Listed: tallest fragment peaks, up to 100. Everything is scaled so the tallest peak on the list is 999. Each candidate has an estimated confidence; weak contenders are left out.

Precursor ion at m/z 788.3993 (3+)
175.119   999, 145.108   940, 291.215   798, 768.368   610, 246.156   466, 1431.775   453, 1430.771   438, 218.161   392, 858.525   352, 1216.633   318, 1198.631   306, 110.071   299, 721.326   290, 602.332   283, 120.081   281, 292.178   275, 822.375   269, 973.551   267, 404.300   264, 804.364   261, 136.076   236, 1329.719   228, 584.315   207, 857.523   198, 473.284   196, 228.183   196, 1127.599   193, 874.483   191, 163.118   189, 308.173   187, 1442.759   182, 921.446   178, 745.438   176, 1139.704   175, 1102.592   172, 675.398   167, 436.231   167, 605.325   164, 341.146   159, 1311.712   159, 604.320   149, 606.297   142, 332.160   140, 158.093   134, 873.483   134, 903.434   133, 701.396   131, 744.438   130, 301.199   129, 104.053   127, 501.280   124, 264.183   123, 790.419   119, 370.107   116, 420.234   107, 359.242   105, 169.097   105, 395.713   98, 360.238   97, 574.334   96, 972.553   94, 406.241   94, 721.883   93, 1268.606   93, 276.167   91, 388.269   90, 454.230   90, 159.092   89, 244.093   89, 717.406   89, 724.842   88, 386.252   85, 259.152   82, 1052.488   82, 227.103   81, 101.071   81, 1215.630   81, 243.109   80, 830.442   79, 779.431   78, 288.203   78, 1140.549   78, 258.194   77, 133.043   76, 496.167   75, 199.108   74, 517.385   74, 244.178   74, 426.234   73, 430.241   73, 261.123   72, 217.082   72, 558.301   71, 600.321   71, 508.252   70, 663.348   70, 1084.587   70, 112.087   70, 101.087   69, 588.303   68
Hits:
1. (itraq4)-FQGEDTVMIASK(itraq4)PYAFDR (99%)
Mods: an iTRAQ 4-plex tag on the N-terminus and an iTRAQ 4-plex tag on K12
Molecular formula: C101[13C]6H163N25[15N]2O31S
Monoisotopic mass: 2362.1871 Da
Bond coverage: 12 of 17
Protein: Kinesin-1 heavy chain (Kif5b, Q61768)
Taxon: Mus musculus
Observed mass: 2362.176 Da
Annotated peaks: 175.119 = y1 | 145.108 = cleaved tag | 768.368 = y6 | 1198.631 = y9 | 721.326 = b5 | 120.081 = imm(F) | 292.178 = b1 | 822.375 = b6 | 804.364 = b6-H2O | 136.076 = imm(Y) | 1127.599 = y8 | 1442.759 = y11 | 921.446 = b7 | 1311.712 = y10 | 606.297 = b4 | 332.160 = internal PYA | 158.093 = y1-NH3 | 903.434 = b7-H2O | 104.053 = imm(M) | 264.183 = a1 | 420.234 = b2 | 721.883 = y11 2+ | 1052.488 = b8 | 101.071 = imm(Q) | 508.252 = y4 | 112.087 = imm(R-NH3)

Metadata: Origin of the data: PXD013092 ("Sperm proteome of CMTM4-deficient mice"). The sample was obtained from Mus musculus. Sample details: material: sperm; itraq mix: Cmtm4 knockout and wild type. Proteolysis: trypsin. Mass spectrometer used: Q Exactive.